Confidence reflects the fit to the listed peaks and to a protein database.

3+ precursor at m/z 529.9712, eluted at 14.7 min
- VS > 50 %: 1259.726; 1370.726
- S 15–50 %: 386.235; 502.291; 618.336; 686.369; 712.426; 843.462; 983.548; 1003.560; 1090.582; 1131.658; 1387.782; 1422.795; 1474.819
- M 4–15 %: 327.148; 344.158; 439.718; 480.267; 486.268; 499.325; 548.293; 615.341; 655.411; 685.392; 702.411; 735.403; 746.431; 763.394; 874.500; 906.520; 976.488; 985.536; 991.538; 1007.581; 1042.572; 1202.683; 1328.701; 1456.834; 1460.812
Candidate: LSQGAKPGHGGVLPAAK [99%]
Modifications: none
Chemical formula: C70H118N22O20
Precursor mass error: +1.6 ppm
Matched intensity: 49%
Backbone bonds with an ion: 10 of 16
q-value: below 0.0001
Observed mass: 1586.892 Da
Order not fixed by the main ion series: G4-A5, G8-H9, G11-V12, P14-K17
Explained peaks:
344.158: int. SQGA
386.235: y4
499.325: y5
502.291: y11^2
655.411: y7
712.426: y8
906.520: y10
1003.560: y11
1131.658: y12
1202.683: b13
1259.726: y14
1387.782: y15
1474.819: y16

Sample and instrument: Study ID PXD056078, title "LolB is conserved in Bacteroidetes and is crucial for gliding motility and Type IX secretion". Sample organism: Flavobacterium johnsoniae. The proteins had been digested by trypsin. Which instrument? timsTOF Pro.